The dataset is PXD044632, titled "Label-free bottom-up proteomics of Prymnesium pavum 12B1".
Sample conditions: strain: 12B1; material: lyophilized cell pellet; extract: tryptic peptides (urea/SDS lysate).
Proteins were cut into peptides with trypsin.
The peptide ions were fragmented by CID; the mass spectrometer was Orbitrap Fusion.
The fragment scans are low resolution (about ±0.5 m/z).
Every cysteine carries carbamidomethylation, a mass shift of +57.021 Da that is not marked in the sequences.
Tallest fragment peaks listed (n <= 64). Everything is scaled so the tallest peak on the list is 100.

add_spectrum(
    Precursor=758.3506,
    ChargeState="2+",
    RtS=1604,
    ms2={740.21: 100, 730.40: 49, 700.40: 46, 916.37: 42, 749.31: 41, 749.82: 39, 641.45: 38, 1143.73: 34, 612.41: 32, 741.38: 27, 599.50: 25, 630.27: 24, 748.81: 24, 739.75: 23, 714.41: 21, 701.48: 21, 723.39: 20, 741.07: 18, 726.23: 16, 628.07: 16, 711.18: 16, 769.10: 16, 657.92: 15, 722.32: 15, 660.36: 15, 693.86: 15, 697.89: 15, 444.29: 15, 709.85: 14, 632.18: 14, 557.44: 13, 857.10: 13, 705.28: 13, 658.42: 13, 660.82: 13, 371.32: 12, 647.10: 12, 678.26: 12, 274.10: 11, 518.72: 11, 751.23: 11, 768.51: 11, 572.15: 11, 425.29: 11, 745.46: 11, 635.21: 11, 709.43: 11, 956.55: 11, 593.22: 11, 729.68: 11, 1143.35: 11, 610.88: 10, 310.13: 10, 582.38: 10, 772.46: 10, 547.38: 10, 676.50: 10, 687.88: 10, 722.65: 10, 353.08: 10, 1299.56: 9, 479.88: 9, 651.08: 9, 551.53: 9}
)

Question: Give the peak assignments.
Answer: y3 +HSK at 371.32, y6 +SGD at 630.27, y9 +NTA at 916.37, y11 +NL at 1143.73, y13 +GV at 1299.56, b3 +SEG at 274.10, b7 at 714.41, b6-H2O at 582.38, b10-NH3 at 956.55, p-H2O^2 at 749.31

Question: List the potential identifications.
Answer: SEGVNLNTASGDHSK
Probability correct: 0.99

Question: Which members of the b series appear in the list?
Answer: b3 and b7.

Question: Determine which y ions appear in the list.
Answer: y3, y6, y9, y11 and y13.

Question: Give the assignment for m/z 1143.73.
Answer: The ion y11 accounts for m/z 1143.73: the last 11 residues (NLNTASGDHSK), charge 1+.

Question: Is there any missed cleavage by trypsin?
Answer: No, none.